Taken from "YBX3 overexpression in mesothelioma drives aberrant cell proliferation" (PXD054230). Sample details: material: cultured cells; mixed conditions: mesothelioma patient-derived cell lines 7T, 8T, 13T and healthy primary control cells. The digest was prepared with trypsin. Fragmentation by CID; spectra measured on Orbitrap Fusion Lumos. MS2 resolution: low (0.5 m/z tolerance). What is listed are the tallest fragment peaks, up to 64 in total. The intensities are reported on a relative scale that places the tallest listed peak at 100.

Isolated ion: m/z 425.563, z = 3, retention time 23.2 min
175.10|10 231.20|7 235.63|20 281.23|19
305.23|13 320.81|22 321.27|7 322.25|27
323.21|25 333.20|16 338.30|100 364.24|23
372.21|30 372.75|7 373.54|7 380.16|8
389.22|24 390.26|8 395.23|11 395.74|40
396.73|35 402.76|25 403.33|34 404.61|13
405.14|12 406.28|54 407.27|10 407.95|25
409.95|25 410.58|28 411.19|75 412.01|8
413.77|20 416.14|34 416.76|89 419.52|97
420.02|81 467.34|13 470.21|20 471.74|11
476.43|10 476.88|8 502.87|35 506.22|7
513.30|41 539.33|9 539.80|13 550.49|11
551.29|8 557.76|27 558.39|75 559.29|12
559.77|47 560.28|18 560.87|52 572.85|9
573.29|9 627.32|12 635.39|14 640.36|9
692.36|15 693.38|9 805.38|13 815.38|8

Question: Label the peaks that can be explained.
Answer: y(1) at 175.10, y(4) 2+ at 235.63, y(6) 2+ at 320.81, y(3) at 333.20, b(5) 2+ at 403.33, y(4) at 470.21, b(6) 2+ at 471.74, b(2) at 506.22, b(3) at 635.39, y(6) at 640.36, b(4) at 692.36, b(4) M+1 at 693.38, b(5) at 805.38

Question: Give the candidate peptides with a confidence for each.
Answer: [TMTpro]-NSEGLHSAR (98%)

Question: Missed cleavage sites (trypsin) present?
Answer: Zero missed sites.